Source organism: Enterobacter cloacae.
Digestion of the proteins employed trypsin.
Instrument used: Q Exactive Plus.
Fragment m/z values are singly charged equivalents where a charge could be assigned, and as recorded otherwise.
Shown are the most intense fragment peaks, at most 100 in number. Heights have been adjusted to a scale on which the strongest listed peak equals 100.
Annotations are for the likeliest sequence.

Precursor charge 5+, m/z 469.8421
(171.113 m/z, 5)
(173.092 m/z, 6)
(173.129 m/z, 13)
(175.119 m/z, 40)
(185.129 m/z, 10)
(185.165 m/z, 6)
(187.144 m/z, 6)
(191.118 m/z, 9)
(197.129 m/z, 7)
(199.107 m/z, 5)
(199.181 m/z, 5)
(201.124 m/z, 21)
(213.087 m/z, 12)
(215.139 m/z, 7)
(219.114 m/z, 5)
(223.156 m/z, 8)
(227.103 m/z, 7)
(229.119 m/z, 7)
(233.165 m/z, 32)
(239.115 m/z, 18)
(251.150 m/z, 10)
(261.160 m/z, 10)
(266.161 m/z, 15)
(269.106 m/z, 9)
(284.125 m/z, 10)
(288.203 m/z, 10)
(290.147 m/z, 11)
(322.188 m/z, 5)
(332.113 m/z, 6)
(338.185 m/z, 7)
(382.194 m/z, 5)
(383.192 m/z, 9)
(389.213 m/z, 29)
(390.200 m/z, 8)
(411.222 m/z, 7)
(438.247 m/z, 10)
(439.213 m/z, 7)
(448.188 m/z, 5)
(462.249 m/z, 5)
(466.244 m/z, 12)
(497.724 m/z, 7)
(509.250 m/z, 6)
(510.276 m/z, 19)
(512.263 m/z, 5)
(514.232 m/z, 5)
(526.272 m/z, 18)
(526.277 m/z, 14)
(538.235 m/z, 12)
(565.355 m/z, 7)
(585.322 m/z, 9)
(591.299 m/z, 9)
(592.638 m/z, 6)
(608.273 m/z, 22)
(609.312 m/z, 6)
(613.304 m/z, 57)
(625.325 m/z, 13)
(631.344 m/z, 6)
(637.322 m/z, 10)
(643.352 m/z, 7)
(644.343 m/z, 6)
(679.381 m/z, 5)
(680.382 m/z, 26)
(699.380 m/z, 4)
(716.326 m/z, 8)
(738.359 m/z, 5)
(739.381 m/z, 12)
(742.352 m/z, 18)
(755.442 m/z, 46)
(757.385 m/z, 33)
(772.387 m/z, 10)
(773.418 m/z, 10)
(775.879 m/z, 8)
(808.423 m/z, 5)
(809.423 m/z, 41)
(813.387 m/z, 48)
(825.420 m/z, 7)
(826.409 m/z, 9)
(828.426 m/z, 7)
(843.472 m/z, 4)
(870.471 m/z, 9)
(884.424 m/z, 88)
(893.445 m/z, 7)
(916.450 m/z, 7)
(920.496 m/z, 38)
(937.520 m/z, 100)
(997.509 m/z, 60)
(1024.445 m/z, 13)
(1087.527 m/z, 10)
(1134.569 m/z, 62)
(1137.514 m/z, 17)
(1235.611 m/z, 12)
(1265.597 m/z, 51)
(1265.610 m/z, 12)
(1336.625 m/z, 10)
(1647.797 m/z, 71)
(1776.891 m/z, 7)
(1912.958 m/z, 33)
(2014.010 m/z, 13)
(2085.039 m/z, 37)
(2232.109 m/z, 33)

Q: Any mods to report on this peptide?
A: No reportable modification.

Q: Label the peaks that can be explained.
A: {"y1": 175.119, "y2": 290.147, "y3": 389.213, "y4": 526.272, "y5": 613.304, "y6": 742.352, "y7": 813.387, "y8": 884.424, "y9": 997.509, "y10": 1134.569, "y11": 1265.610, "y14^2": 775.879, "y15": 1647.797, "y16^3": 592.638, "y17": 1912.958, "y18": 2014.010, "y19": 2085.039, "y20": 2232.109, "b2": 261.160, "y4-NH3": 509.250, "a2": 233.165, "parent-H2O^5": 466.244, "int AV": 171.113, "int AT": 173.092, "int LA": 185.129, "int FA-CO": 191.118, "int PD": 213.087, "int FA": 219.114, "int HL-CO": 223.156, "int TH": 239.115, "int HL": 251.150, "int HK": 266.161, "int MH": 269.106, "int PDA": 284.125, "int HLA": 322.188, "int MHL": 382.194, "int PDAV": 383.192, "int ATHK": 438.247, "int AVMH": 439.213, "int PDAVM": 514.232}

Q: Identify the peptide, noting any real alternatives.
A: IFATHKPDAVMHLAAESHVDR - 99%

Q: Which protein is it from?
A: dTDP-glucose 4,6-dehydratase (rfbB, A0A7H8UII2), residues 68 to 88.